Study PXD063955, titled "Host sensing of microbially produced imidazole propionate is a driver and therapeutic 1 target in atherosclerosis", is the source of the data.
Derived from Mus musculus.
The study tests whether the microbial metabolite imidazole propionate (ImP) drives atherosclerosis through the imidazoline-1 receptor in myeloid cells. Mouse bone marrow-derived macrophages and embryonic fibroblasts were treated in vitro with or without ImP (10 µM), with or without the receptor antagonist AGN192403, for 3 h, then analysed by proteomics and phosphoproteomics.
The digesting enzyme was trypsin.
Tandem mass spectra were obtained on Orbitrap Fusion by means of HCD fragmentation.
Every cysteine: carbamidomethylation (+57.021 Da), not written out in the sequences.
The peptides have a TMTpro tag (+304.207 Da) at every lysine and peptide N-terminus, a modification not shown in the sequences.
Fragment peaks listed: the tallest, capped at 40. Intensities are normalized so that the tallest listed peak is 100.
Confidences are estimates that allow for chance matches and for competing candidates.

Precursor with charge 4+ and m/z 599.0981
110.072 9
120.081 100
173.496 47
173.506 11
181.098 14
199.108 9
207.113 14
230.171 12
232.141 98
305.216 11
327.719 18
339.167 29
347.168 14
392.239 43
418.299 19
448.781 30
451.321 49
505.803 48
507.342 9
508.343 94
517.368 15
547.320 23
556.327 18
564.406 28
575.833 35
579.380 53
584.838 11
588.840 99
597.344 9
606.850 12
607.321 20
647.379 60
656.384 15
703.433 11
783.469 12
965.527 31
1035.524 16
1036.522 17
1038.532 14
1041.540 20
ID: IVHELNTTVPTASFAGK
Confidence: near certain
Chemical formula: C96[13C]14H179N23[15N]4O31
Explained intensity: 54%
Source protein: Protein MIX23 (Mix23, Q8R3Q6)
Order not shown by the fragments: P10-F14
Interpreted peaks:
120.081: imm F
508.343: y2
647.379: b9-H2O²⁺
579.380: y3
451.321: y1
505.803: b6²⁺
392.239: b4²⁺
448.781: b5²⁺
547.320: b7-H2O²⁺
418.299: b1
327.719: b3²⁺
556.327: b7²⁺
656.384: b9²⁺
517.368: b2
181.098: int PT-H2O
606.850: b8²⁺
783.469: b4
305.216: tag ion
199.108: int PT
110.072: imm H